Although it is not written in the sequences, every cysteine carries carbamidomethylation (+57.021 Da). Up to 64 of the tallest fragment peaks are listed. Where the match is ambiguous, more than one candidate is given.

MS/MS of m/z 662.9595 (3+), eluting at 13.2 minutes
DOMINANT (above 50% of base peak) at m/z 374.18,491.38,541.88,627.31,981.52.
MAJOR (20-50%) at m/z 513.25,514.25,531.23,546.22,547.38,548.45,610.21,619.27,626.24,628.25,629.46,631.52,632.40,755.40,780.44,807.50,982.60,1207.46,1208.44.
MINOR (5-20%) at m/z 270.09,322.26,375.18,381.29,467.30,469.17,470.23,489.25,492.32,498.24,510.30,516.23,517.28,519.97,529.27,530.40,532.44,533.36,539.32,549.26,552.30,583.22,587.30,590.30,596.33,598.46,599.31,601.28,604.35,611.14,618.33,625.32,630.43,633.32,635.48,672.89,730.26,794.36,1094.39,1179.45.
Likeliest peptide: NNDDRDSYNLHPGDAQR
Match confidence: high, 85%
Chemical formula: C79H119N29O32
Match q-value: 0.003
Ion assignments: 374.18 is y_3; 489.25 is y_4; 546.22 is y_5; 322.26 is y_6(2+); 780.44 is y_7; 730.26 is b_6; 1094.39 is b_9; 1207.46 is b_10; 604.35 is b_10(2+); 672.89 is b_11(2+); 807.50 is b_14(2+); 529.27 is y_5-17; 626.24 is y_6-17; 587.30 is y_15(3+) or a_5; 625.32 is y_6-18 or y_16(3+); 375.18 is y_3 iso1; 1208.44 is b_10 iso1

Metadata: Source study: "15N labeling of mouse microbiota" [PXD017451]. The study follows the in vivo turnover of gut microbiota proteins in mice by feeding a 15N-labelled diet and collecting stool over 10 time points. Heavy-labelled samples were mixed 1:1 with an unlabelled day 0 reference and analysed by metaproteomics with protein stable isotope probing. Sample details: organism: Mus musculus gut microbiota; material: stool; treatment: 15N-labelled diet; mixture: labelled sample plus unlabelled day 0 reference. The protein sample was treated with trypsin for digestion. The peptide ions were fragmented by CID; the mass spectrometer was LTQ Orbitrap Elite. Fragment masses are of low resolution, good to about 0.5 m/z.